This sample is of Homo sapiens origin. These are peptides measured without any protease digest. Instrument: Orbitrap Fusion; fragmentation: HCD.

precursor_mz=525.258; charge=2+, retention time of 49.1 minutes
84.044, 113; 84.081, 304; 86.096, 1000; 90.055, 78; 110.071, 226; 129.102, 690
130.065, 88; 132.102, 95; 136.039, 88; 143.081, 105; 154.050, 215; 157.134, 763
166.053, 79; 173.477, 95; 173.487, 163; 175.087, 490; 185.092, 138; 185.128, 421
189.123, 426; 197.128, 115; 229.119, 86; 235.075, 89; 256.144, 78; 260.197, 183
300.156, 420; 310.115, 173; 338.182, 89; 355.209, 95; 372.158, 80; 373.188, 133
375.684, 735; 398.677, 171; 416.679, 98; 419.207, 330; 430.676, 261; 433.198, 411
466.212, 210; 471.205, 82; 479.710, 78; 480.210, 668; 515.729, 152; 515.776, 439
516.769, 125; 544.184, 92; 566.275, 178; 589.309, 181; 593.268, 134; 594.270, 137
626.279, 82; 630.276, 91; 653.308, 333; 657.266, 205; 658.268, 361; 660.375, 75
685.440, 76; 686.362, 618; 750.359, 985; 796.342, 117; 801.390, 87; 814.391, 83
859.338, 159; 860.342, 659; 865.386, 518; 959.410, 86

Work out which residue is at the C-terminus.
Residue: methionine (M).

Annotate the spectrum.
y1+ +M(ox) at 166.053, y3+ +PR at 419.207, y4+ +F at 566.275, y5+ +S at 653.308, y6+ +P at 750.359, y6++ at 375.684, y7+ +D at 865.386, y7++ at 433.198, b2+ +AL at 185.128, b3+ +D at 300.156, y3-CH4SO+ at 355.209, y5-CH4SO+ at 589.309, y6-CH4SO+ at 686.362, y7-CH4SO+ at 801.390, a2+ at 157.134, imm L/I at 86.096

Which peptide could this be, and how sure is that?
1. ALDPSFPRM(ox) - 0.99

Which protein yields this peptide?
RNA cytosine C(5)-methyltransferase NSUN2 (NSUN2, Q08J23), residues 538 to 546.